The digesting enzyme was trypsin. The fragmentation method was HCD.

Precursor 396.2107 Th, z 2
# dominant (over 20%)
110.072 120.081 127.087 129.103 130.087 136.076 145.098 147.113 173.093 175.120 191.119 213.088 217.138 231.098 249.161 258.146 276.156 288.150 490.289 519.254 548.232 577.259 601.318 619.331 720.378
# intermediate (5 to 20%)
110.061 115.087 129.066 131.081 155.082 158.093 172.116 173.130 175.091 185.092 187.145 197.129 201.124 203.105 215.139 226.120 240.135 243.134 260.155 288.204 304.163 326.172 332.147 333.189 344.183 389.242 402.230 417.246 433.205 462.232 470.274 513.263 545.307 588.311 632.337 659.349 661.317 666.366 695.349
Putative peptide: ATETIEK
Certainty: 99%
Modifications: none
Calculated monoisotopic mass: 790.4072 Da
Mass error: -0.5 ppm
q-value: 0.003
Precursor neutral mass: 790.407 Da
Specificity: one end was not made by the enzyme
Explained peaks: 129.103 y1-18 | 145.098 a2 | 147.113 y1 | 276.156 y2 | 258.146 y2-18 | 619.331 y5 | 490.289 y4 | 130.087 y1-17 | 173.093 b2 | 601.318 y5-18 | 720.378 y6 | 389.242 y3 | 155.082 b2-18 | 326.172 int ETI-18 | 332.147 int TET | 344.183 int ETI